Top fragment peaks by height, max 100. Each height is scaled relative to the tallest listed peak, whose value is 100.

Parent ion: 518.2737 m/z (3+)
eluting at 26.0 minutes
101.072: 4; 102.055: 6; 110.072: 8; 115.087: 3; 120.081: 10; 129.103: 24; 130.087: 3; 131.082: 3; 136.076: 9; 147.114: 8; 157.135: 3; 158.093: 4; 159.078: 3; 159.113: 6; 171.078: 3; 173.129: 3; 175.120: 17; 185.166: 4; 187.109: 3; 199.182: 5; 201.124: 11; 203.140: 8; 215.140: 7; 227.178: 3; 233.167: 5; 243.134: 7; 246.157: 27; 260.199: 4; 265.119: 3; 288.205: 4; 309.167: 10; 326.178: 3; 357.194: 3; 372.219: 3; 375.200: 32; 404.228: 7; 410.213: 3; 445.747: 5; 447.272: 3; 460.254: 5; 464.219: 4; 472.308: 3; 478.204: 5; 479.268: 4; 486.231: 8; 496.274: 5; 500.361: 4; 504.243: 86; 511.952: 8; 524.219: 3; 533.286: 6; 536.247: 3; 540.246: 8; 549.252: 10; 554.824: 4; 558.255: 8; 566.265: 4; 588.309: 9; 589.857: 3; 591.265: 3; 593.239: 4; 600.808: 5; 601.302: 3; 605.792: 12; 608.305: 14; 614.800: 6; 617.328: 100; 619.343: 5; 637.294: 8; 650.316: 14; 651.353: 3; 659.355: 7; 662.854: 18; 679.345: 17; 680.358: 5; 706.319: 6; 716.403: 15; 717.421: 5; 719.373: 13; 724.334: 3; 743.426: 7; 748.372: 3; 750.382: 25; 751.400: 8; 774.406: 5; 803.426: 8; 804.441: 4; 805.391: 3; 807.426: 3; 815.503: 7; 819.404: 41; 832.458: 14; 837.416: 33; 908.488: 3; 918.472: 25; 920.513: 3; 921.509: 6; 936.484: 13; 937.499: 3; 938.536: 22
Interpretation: LLDHEAASVLEEAR, 99%
Mods: none | Chemical formula: C66H109N19O24 | Error: +6.4 ppm | Share of listed intensity explained: 55% | Backbone bonds with an ion: 11 of 13 | Observed mass: 1551.799 Da
Fragment annotation: 102.055 = immonium E; 110.072 = immonium H; 131.082 = AS-CO internal; 158.093 = y_1-NH3; 159.078 = AS internal; 159.113 = SV-CO internal; 175.120 = y_1; 187.109 = SV internal; 199.182 = a_2; 215.140 = LE-CO internal; 227.178 = b_2; 243.134 = LE internal; 246.157 = y_2; 309.167 = y_5^2; 357.194 = y_3-H2O; 375.200 = y_3; 479.268 = b_4; 486.231 = y_4-H2O; 504.243 = y_4; 608.305 = b_5; 617.328 = y_5; 651.353 = a_6; 679.345 = b_6; 716.403 = y_6; 750.382 = b_7; 803.426 = y_7; 819.404 = b_8-H2O; 837.416 = b_8; 908.488 = a_9; 918.472 = b_9-H2O; 936.484 = b_9

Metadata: The study's record names Nitratidesulfovibrio vulgaris str. Hildenborough and Methanococcus maripaludis S2. The sample: material: whole cells; medium: CCMA medium, anaerobic, 37 °C; time: stationary phase. The digest was prepared with trypsin. These are HCD spectra acquired on Orbitrap Exploris 480.